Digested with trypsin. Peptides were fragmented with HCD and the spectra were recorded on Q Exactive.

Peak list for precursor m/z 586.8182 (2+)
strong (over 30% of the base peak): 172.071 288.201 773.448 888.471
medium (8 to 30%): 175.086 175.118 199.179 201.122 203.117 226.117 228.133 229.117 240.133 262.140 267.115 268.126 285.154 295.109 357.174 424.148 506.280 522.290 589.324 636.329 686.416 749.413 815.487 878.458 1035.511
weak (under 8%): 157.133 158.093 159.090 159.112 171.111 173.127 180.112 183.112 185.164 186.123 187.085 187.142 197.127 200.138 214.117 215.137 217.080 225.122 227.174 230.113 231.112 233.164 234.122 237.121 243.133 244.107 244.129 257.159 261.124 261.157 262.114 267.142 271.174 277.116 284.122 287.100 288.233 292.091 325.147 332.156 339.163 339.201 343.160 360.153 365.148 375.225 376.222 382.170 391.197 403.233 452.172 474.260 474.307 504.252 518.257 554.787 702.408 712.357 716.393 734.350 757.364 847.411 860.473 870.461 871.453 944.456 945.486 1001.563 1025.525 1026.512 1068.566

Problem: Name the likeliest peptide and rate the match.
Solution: NGIDSVLADIR 99%

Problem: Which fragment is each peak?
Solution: {"158.09": "y1-NH3+", "171.11": "internal GI", "172.07": "b2+", "175.12": "y1+", "201.12": "internal ID-CO", "229.12": "internal ID", "257.16": "a3+", "267.14": "b3-H2O+", "268.13": "b3-NH3+", "271.17": "y2-NH3+", "285.15": "b3+", "288.20": "y2+", "382.17": "b4-H2O+", "474.26": "y4+", "686.42": "y6+", "773.45": "y7+", "870.46": "y8-H2O+", "871.45": "y8-NH3+", "888.47": "y8+", "1001.56": "y9+"}